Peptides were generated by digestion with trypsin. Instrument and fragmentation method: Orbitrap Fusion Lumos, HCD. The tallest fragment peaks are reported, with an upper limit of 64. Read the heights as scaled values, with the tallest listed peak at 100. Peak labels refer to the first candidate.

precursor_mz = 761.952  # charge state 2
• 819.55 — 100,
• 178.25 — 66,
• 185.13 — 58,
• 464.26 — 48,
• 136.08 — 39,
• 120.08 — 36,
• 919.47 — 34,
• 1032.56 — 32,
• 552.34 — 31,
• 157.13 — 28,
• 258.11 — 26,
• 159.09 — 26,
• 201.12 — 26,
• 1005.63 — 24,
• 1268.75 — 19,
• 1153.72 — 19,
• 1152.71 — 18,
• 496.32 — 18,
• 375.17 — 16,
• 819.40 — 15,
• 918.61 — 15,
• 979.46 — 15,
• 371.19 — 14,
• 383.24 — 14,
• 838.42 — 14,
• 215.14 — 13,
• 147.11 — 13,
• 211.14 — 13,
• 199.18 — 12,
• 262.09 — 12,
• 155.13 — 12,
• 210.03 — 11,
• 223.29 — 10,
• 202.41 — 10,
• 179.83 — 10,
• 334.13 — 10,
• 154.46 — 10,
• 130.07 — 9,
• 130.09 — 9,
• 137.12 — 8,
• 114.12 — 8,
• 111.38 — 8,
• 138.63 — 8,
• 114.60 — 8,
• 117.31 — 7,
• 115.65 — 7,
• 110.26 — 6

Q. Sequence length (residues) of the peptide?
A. Its length is 14 residues.

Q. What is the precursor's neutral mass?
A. 1521.889 Da, where the mass equals 2 times (m/z − 1.00728).

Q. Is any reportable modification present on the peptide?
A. Yes. Modification list: a heavy SILAC label on K14.

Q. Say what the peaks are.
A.
* 155.13 = y1 +K[Label:13C(6)15N(2)]
* 383.24 = y3 +DI
* 496.32 = y4 +I
* 819.55 = y7 +PLI
* 918.61 = y8 +V
* 1005.63 = y9 +S
* 1152.71 = y10 +F
* 185.13 = b2 +LA
* 371.19 = b4 +AD
* 137.12 = y1-H2O
* 157.13 = a2
* 258.11 = internal AAD
* 552.34 = internal PLIID
* 120.08 = F immonium
* 1153.72 = y10 13C

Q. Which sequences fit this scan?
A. LAADFSVPLIIDIK[Label:13C(6)15N(2)]
Certainty: 99%

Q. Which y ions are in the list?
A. y1, y3, y4, y7, y8, y9 and y10.

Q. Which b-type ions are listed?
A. b2 and b4.

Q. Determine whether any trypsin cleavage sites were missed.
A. Missed cleavages: none.

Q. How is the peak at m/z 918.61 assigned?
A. m/z 918.61 corresponds to y8, i.e. the last 8 residues (VPLIIDIK), charge 1+.